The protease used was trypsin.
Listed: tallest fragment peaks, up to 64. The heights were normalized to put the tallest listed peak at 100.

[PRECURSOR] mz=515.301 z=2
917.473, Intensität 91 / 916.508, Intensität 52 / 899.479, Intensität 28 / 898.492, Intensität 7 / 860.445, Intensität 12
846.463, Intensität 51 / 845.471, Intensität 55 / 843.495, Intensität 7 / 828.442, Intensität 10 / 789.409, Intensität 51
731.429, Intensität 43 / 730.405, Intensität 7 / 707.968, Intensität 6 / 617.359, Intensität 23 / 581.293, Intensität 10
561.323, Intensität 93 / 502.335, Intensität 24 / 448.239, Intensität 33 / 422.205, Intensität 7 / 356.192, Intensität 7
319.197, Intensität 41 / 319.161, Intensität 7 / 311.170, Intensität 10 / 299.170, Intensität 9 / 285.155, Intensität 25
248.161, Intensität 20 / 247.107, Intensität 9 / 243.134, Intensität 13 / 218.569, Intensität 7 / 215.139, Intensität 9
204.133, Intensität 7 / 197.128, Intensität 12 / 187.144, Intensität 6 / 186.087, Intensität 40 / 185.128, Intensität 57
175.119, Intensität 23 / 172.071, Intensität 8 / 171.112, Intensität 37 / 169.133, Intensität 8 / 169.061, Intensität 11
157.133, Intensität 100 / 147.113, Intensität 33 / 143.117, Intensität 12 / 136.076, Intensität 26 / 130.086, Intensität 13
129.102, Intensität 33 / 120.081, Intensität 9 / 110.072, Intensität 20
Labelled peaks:
147.113,y1
248.161,y2
319.197,y3
448.239,y4
561.323,y5
731.429,y7
845.471,y8
916.508,y9
185.128,b2
299.170,b3
356.192,b4
129.102,y1-H2O
130.086,y1-NH3
828.442,y8-NH3
898.492,y9-H2O
899.479,y9-NH3
157.133,a2
143.117,internal-GI-CO
171.112,internal-GI
172.071,internal-NG
186.087,internal-AN
215.139,internal-IE-CO
243.134,internal-IE
285.155,internal-NGI
Proposed sequence: IANGIIEATK
P(correct): 0.50
Runners-up: IANGILEATK (0.50)
Precursor neutral mass: 1028.587 Da